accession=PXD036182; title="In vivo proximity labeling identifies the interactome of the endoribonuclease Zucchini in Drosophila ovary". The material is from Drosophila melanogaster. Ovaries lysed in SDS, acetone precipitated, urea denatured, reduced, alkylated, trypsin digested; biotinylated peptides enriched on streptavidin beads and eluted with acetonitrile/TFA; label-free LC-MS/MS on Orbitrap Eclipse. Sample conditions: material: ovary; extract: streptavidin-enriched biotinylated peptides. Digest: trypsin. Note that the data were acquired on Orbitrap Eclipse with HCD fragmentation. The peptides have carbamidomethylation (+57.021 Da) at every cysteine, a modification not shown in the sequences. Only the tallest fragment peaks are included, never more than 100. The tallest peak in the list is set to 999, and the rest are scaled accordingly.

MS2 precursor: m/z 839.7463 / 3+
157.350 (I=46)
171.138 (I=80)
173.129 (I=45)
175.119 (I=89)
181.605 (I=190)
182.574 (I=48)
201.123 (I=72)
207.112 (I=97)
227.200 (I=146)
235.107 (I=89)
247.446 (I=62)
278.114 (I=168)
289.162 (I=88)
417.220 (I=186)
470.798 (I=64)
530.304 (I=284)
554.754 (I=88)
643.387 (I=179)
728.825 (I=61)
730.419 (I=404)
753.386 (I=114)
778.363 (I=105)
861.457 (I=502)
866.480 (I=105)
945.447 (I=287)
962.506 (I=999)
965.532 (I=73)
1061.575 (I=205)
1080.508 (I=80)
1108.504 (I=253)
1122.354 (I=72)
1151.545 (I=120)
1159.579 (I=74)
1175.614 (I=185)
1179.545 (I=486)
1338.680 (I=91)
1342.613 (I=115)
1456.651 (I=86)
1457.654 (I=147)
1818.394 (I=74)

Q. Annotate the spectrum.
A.
962.51 → y8
861.46 → y7
1179.55 → b11
730.42 → y6
945.45 → b9
530.30 → y4
1108.50 → b10
1061.58 → y9
417.22 → y3
1175.61 → y10
643.39 → y5
278.11 → internal YN
1457.65 → b13 M+1
1151.55 → a11
1342.61 → b12
778.36 → b14++
207.11 → internal AY-CO
1338.68 → y11
175.12 → y1
235.11 → internal AY
554.75 → b10++
289.16 → y2
1456.65 → b13
1080.51 → a10
201.12 → internal VT
728.83 → b13++
173.13 → internal VT-CO

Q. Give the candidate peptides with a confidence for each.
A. SDDVRGMLAYAYNVTMSLIQNR, near certain, 99%

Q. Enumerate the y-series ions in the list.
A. y1, y2, y3, y4, y5, y6, y7, y8, y9, y10 and y11.

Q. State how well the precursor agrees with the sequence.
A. The computed m/z is 839.7457; the error is therefore +0.8 ppm.

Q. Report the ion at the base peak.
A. m/z 962.506 is assigned as y8, that is, the last 8 residues (TMSLIQNR), charge 1+.